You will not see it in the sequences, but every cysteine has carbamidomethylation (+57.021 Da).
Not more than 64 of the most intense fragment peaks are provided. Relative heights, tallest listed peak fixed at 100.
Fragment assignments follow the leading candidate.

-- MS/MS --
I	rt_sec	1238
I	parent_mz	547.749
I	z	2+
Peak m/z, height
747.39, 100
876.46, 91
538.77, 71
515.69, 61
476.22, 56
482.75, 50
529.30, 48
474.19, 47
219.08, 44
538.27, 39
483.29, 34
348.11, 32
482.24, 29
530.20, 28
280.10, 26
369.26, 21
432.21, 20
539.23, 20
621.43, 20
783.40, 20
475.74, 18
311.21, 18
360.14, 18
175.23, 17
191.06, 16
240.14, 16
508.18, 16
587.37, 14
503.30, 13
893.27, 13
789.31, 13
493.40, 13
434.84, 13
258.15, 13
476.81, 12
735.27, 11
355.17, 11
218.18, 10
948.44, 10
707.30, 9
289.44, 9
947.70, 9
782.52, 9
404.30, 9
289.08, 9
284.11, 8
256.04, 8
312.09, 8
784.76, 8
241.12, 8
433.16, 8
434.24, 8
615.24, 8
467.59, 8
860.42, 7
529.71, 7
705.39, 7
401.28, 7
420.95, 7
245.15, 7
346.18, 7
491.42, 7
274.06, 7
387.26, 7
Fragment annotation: y2 +AK 218.18; y3 +A 289.08; y4 +A 360.14; y5 +N 474.19; y6 +L 587.37; y7 +C 747.39; y8 +E 876.46; b2 +M[+15.9949]A 219.08; b3 +E 348.11; b4 +C 508.18; b6 +LN 735.27; b9 +AAA 948.44; b7-NH3 789.31; b8-NH3 860.42; a2 191.06; a6 707.30; prec-H2O^2 538.77
Putative peptide: M[+15.9949]AECLNAAAK, 99%
Modified residues: oxidation on M1 | Theoretical neutral mass: 1093.4896 Da | Bond coverage: 8 of 9 | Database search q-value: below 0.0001 | Source protein: Transketolase-like pyrimidine-binding domain-containing protein (AB1Y20_007829, A0AB34ISY3) | Residues: 253-262

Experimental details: This sample is of Prymnesium parvum origin. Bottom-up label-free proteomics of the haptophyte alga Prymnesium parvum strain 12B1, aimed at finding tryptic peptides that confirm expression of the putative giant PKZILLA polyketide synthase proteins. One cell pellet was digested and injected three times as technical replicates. Enzyme: trypsin. Run on Orbitrap Fusion, fragmented with CID. Fragments were measured at unit resolution, so match them within 0.5 m/z.